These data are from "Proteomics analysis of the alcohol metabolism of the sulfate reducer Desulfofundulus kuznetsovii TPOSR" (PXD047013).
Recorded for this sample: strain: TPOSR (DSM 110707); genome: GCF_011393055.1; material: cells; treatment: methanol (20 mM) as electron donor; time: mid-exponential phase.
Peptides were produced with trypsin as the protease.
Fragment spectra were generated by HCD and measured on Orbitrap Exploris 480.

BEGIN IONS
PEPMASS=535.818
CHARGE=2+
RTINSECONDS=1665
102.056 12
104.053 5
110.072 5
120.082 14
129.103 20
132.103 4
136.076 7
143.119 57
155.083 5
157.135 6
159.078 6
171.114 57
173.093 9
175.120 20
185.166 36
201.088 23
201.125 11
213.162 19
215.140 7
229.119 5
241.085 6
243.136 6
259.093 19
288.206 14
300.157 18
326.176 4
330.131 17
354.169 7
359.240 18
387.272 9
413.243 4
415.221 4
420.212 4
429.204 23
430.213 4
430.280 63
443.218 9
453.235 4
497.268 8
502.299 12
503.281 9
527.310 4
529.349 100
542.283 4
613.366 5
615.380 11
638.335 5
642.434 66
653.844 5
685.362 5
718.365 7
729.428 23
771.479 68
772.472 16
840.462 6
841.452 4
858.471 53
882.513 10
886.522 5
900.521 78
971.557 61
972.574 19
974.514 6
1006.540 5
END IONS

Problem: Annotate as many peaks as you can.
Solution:
175.12  y1
288.21  y2
359.24  y3
430.28  y4
529.35  y5
642.43  y6
771.48  y7
900.52  y8
971.56  y9
171.11  b2
300.16  b3
429.20  b4
542.28  b5
882.51  y8-H2O
143.12  a2
173.09  internal AE-CO
185.17  internal IV-CO
201.09  internal AE
213.16  internal IV
215.14  internal EI-CO
241.09  internal EE-H2O
243.14  internal EI
259.09  internal EE
330.13  internal AEE
413.24  internal EIVA
443.22  internal AEEI
102.06  imm E

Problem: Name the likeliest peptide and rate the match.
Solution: VAEEIVAALR
Reliability: very high

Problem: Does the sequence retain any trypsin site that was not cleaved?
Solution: None were missed.